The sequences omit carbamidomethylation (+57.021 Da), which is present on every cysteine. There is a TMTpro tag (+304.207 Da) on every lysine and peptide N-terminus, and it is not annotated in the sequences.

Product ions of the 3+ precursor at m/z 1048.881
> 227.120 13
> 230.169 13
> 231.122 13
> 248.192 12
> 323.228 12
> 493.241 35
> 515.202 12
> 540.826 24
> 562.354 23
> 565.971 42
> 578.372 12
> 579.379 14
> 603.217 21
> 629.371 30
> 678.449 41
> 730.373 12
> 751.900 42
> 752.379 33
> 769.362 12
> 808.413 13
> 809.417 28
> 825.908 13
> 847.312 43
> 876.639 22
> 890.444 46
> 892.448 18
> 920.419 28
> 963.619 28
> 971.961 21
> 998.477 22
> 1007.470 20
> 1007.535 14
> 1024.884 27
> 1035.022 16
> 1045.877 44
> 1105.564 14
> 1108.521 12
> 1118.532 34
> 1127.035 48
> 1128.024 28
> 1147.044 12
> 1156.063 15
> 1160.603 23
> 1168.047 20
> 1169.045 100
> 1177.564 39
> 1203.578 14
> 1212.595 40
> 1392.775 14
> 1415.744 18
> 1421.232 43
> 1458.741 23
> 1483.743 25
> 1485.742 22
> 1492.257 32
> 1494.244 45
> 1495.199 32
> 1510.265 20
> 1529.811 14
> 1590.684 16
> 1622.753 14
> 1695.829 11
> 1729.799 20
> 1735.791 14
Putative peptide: TGSTSSKEDDYESDAATIVQK
ID confidence: 0.90
Alternatives: n/a
Modified residues: only the fixed ones; Monoisotopic mass: 3143.6292 Da; Cleavages seen: 9 of 20; Protein: E3 ubiquitin-protein ligase UBR4 (UBR4, Q5T4S7); Position in protein: 360-380; Observed mass: 3143.621 Da; Residues the ladder does not order: T1-S6, E8-Y11, E12-S13, D14-A15, Q20-K21
Annotated peaks: 562.354 -> y(2)-17, 579.379 -> y(2), 629.371 -> b(7)^2, 678.449 -> y(3), 890.444 -> b(11)^2, 963.619 -> y(6), 998.477 -> b(13)^2, 1118.532 -> b(16)-17^2, 1127.035 -> b(16)^2, 1160.603 -> y(15)^2, 1169.045 -> b(17)-17^2, 1177.564 -> b(17)^2

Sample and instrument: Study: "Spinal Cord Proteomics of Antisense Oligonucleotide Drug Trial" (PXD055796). The sample derives from Homo sapiens. Experimental condition: run type: fraction series; material: spinal cord tissue; extract: high-pH reversed-phase peptide fraction; fraction: 62. Digestion of the proteins employed trypsin. The spectra come from Orbitrap Astral, and fragmentation was by HCD.